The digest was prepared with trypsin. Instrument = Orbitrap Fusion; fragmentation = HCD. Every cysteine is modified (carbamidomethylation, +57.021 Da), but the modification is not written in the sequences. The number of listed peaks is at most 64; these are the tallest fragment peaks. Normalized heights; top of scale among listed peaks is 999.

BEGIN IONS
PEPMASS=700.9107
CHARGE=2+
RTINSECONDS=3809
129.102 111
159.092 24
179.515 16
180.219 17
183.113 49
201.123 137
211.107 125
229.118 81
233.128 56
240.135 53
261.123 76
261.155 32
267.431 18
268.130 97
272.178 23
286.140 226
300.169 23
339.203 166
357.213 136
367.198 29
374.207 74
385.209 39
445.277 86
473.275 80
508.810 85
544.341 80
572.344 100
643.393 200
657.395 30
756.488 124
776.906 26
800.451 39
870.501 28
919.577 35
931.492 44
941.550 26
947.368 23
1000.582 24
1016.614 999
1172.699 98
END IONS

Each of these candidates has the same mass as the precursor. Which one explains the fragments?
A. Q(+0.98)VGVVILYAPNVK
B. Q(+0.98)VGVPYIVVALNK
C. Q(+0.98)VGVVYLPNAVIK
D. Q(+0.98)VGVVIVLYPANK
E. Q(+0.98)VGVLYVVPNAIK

B (Q(+0.98)VGVPYIVVALNK).

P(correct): 0.99
Interpreted peaks: 1016.614 y9, 286.140 b3, 201.123 a2, 357.213 y3-NH3, 211.107 b2-H2O, 756.488 y7, 129.102 y1-H2O, 572.344 int(PYIVV), 1172.699 y11, 268.130 b3-H2O, 445.277 y4, 508.810 y9²⁺, 229.118 b2, 473.275 int(VPYI), 544.341 y5, 261.123 int(PY), 374.207 int(PYI), 233.128 int(PY-CO), 385.209 b4, 919.577 y8, 261.155 y2, 367.198 b4-H2O